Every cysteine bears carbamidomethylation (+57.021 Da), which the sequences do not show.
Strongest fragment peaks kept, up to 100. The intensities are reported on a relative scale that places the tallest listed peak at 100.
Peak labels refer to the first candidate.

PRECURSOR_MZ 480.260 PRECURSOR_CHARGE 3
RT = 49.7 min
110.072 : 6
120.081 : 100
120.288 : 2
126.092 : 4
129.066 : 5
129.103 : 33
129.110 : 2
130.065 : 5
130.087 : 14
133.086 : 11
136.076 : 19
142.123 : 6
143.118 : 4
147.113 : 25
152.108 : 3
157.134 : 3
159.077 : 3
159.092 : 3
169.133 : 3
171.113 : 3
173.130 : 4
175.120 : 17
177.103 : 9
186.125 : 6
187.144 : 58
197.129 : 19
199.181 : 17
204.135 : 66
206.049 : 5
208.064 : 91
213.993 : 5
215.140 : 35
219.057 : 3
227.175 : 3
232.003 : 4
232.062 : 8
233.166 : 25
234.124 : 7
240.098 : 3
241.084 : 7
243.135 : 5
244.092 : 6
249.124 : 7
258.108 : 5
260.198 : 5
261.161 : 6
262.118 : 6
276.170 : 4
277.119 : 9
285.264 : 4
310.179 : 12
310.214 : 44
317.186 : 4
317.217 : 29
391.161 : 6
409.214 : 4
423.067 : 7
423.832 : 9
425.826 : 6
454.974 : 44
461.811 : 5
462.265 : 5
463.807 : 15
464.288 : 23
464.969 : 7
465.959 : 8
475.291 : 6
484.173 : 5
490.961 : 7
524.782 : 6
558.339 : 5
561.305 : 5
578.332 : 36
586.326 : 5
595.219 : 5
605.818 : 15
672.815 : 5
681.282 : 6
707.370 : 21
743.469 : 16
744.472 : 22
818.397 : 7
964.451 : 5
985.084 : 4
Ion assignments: 147.113 [y1], 204.135 [y2], 317.217 [y3], 464.288 [y4], 578.332 [y5], 707.370 [y6], 215.140 [b2], 475.291 [b4], 129.103 [y1-H2O], 130.087 [y1-NH3], 186.125 [y2-H2O], 561.305 [y5-NH3], 409.214 [y7-H2O^2], 197.129 [b2-H2O], 310.214 [b3-H2O], 586.326 [b5-H2O], 187.144 [a2], 143.118 [int LG-CO], 171.113 [int LG], 233.166 [int IF-CO], 234.124 [int NF-CO], 240.098 [int EQ-H2O], 244.092 [int EN], 249.124 [int FE-CO], 258.108 [int EQ], 261.161 [int IF], 262.118 [int NF], 277.119 [int FE], 391.161 [int ENF], 120.081 [immonium F]
Candidate sequences: {"LTIFEQENFLGK": "very strong"}
Cleavages seen: 8 of 11; Protein match: Beta-crystallin A4 (CRYBA4, P53673); Location: 107-118; Neutral mass: 1437.758 Da; Order not shown by the fragments: L1-T2, I3-F4, E5-Q6

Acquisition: The sample was sourced from Homo sapiens. Proteins were proteolysed with trypsin. The data were collected using HCD fragmentation.